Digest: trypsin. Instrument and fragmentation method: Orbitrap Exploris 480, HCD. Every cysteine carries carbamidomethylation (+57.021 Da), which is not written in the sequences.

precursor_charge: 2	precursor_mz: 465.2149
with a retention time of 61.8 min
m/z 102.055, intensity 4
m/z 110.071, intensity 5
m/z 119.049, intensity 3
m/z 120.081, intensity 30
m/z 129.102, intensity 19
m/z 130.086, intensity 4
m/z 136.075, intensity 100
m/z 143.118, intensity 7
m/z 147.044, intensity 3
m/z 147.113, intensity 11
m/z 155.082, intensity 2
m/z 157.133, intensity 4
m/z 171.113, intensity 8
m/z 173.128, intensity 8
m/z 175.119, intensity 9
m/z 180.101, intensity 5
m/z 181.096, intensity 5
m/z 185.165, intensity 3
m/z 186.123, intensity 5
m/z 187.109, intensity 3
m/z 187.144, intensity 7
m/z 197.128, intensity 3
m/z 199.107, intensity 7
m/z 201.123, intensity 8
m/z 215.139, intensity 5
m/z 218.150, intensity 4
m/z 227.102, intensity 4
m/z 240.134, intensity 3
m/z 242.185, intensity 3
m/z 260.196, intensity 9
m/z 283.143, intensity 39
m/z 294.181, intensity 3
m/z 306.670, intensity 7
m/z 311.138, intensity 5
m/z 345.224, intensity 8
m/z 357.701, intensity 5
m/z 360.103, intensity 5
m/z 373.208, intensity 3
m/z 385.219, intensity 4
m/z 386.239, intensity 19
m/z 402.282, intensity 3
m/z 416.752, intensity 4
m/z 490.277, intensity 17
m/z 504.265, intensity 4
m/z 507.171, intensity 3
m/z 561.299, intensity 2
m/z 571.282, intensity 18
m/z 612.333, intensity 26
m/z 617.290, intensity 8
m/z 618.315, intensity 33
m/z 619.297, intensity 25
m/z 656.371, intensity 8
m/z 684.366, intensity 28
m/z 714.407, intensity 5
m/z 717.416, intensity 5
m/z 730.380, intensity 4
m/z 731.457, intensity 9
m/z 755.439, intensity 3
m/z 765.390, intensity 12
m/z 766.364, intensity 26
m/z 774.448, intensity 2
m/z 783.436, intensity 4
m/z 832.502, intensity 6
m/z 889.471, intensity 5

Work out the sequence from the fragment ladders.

The neutral mass of the precursor (m/z 465.2149, 2+) is 928.415 Da.

With water plus a proton (19.018) as the starting point, the y ladder from the C-terminus reads:
y1 147.113: +128.095 = K
y2 260.196: +113.083 = L/I
y4 504.265: +244.069 = possibly D + E, or M(+15.99) + P (order not shown)
y5 619.297: +115.032 = D
y6 766.364: +147.067 = F
Gap from the last y ion to MH+: 163.06 = Y

Combined: YFD[244.069 Da]LK. These steps give only the mass of each gap. L stands for leucine or isoleucine, which have the same mass.

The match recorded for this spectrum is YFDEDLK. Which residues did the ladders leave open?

The gap of 244.069 is ED, calculated 244.070.
Its calculated mass is 928.418 Da, and the precursor gives 928.415.

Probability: 99%
Fragment ions:
102.055,Imm-E
120.081,Imm-F
129.102,y1-H2O
130.086,y1-NH3
136.075,Imm-Y
147.113,y1
242.185,y2-H2O
260.196,y2
283.143,a2
311.138,b2
360.103,int. DED
504.265,y4
507.171,int. FDED
619.297,y5
766.364,y6
Probable second peptide in the scan: YFGTDGIR (2+), giving y1 175.119, y3 345.224, y5 561.299, y6 618.315, y7 765.390